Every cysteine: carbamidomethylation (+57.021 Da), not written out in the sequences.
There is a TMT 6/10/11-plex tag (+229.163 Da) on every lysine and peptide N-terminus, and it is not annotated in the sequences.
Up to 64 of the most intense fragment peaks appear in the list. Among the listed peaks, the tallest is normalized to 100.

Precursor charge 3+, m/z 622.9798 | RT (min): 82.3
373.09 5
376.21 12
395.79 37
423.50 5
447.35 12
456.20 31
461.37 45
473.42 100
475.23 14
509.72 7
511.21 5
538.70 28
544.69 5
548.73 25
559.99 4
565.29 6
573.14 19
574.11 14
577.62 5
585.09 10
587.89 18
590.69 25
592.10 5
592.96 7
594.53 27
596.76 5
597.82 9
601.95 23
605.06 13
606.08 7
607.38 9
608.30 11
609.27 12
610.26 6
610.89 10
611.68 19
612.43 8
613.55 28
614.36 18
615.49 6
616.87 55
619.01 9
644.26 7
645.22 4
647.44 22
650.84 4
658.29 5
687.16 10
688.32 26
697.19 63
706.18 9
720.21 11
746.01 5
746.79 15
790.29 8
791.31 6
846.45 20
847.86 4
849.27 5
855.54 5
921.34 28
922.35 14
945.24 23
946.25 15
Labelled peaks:
m/z 456.20: y4
m/z 720.21: y6 +TY
m/z 658.29: b3 +LWE
m/z 846.45: b5 +GM
m/z 509.72: b7 2+ +GD
m/z 697.19: b10-H2O 2+ or b4-H2O
m/z 616.87: parent-H2O 3+
Peptide call: LWEGMGDETYPLAR 90%
Elemental formula: C81[13C]4H128N19[15N]O25S | Monoisotopic mass: 1865.9185 Da | Matched intensity: 19% | Cleavages seen: 5 of 13 | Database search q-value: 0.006 | Observed mass: 1865.918 Da | Order not fixed by the main ion series: L1-E3, G4-M5, G6-D7, T9-Y10, P11-R14

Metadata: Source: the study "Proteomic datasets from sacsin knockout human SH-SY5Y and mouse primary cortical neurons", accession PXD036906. Origin (species): Mus musculus. Protease for the digest: trypsin. Peptide fragmentation: CID. Fragment tolerance: 0.5 m/z.